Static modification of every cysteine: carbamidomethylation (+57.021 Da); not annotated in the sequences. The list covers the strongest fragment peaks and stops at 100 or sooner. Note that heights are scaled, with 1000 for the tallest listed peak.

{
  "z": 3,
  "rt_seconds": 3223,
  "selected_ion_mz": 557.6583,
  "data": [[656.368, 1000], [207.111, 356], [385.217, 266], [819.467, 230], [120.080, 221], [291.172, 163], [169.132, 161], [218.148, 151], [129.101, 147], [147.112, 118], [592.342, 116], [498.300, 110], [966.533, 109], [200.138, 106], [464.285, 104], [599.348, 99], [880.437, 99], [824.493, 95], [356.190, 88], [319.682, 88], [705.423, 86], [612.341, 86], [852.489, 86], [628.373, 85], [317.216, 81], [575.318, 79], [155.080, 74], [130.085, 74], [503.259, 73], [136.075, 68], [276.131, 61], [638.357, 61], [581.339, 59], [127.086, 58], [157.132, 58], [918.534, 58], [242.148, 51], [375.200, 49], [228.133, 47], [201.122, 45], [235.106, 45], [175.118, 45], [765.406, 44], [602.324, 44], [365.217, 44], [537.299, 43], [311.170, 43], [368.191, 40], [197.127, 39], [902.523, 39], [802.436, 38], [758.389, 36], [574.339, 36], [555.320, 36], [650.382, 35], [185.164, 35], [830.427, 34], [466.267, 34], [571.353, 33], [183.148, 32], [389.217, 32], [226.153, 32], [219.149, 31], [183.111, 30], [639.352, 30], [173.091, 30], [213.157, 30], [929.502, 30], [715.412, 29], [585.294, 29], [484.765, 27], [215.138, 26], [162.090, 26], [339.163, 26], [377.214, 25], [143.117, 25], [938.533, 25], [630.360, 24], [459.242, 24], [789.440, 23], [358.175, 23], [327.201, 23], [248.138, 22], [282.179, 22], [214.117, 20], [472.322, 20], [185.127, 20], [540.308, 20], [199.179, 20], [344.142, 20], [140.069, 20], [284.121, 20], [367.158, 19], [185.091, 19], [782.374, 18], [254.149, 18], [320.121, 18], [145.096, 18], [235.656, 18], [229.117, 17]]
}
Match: RLDITGPVNIQFVAK - near certain, 99%
PTMs: none
Monoisotopic mass: 1669.9515 Da
Cleavages seen: 12 of 14
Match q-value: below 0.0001
Organism: Phaeodactylum tricornutum
Residues whose order the peaks leave open: R1-D3
Assignments:
mz,ion
120.080,imm F
127.086,b2-NH3++
129.101,y1-H2O
130.085,y1-NH3
147.112,y1
155.080,int. GP
169.132,int. PV-CO
197.127,int. PV
200.138,y2-H2O
201.122,y2-NH3
214.117,int. VN
215.138,int. IT
218.148,y2
228.133,int. NI
229.117,int. LD
242.148,int. IQ
248.138,int. QF-CO
254.149,int. GPV
276.131,int. QF
291.172,b5-H2O++
311.170,int. PVN
317.216,y3
319.682,b6-H2O++
327.201,int. VNI
356.190,int. NIQ
368.191,b3-NH3
375.200,int. QFV
377.214,b7++
385.217,b3
389.217,int. IQF
464.285,y4
498.300,b4
503.259,int. NIQF
540.308,b10++
571.353,a5
575.318,y5-NH3
581.339,b5-H2O
592.342,y5
599.348,b5
628.373,a6
638.357,b6-H2O
656.368,b6
705.423,y6
802.436,y7-NH3
819.467,y7
824.493,a8
852.489,b8
918.534,y8
938.533,a9
966.533,b9

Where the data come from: Sample source (organism): Phaeodactylum tricornutum. Conditions of this sample: material: cells. The protein sample was treated with trypsin for digestion. The mass spectrometer used for acquisition was Q Exactive Plus.